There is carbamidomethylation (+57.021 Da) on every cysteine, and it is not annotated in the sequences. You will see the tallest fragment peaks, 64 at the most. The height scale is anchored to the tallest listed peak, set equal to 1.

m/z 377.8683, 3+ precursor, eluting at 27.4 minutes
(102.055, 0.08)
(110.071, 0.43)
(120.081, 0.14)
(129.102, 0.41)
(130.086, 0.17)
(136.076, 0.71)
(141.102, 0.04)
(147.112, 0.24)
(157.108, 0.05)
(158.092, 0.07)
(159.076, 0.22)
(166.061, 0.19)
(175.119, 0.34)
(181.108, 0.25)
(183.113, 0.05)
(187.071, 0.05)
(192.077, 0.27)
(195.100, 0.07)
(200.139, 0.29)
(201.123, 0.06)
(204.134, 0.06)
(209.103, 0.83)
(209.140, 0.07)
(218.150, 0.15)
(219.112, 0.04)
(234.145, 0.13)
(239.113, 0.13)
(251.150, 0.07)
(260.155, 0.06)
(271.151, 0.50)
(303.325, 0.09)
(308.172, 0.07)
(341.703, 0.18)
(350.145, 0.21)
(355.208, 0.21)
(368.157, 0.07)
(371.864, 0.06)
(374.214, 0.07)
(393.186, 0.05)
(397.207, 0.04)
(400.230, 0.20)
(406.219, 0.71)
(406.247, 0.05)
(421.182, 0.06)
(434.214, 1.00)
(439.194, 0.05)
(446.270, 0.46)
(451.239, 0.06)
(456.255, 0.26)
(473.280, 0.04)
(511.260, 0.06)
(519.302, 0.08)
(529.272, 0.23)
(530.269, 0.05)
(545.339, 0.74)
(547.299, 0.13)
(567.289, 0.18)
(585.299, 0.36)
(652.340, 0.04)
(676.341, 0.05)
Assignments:
E immonium 102.06
H immonium 110.07
y1-H2O 129.10
y1-NH3 130.09
Y immonium 136.08
y1 147.11
internal HA-CO 181.11
y2-H2O 200.14
y2-NH3 201.12
internal HA 209.10
y2 218.15
internal TH 239.11
b2 271.15
internal ETH-H2O 350.15
y3 355.21
internal ETH 368.16
precursor-H2O+++ 371.86
a3 406.22
b3 434.21
internal ETHA 439.19
y4 456.26
a4 519.30
b4-NH3 530.27
b4 547.30
y5-H2O 567.29
y5 585.30
b5 676.34
Peptide: RNYIETHAK
How sure: 0.99
Other possibilities: none
Mods: none | Chemical formula: C49H78N16O15 | Mass error: -0.2 ppm | Explained intensity: 64% | Bond coverage: 7 of 8 | Residues whose order the peaks leave open: R1-N2

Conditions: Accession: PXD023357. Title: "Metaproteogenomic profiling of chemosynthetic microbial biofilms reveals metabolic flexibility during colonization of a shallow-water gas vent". The proteins had been digested by trypsin.